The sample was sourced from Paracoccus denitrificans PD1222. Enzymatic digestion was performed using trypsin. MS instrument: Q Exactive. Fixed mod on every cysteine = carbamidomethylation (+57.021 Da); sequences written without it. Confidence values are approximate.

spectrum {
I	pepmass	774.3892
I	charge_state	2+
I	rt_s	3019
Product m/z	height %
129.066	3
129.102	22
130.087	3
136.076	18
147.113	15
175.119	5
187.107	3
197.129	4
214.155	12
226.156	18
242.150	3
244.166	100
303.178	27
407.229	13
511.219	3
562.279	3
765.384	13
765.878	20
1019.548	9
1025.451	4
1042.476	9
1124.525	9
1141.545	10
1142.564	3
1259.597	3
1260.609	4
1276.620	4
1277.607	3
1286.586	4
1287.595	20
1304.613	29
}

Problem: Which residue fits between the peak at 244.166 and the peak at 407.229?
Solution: The gap is 163.063, which matches tyrosine (Y), residue mass 163.063.

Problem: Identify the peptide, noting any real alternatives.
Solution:
1) QLGDDLRDEVYPK | confident

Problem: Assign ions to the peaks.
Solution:
147.113  y1
244.166  y2
407.229  y3
1019.548  y8
242.150  b2
1042.476  b9
1141.545  b10
1304.613  b11
129.102  y1-H2O
130.087  y1-NH3
226.156  y2-H2O
511.219  b5-H2O
1025.451  b9-NH3
1124.525  b10-NH3
562.279  b10-H2O^2+
1286.586  b11-H2O
1287.595  b11-NH3
214.155  a2
1276.620  a11
765.384  parent-H2O^2+
765.878  parent-NH3^2+
136.076  immonium Y

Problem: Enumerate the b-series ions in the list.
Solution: b2, b9, b10 and b11.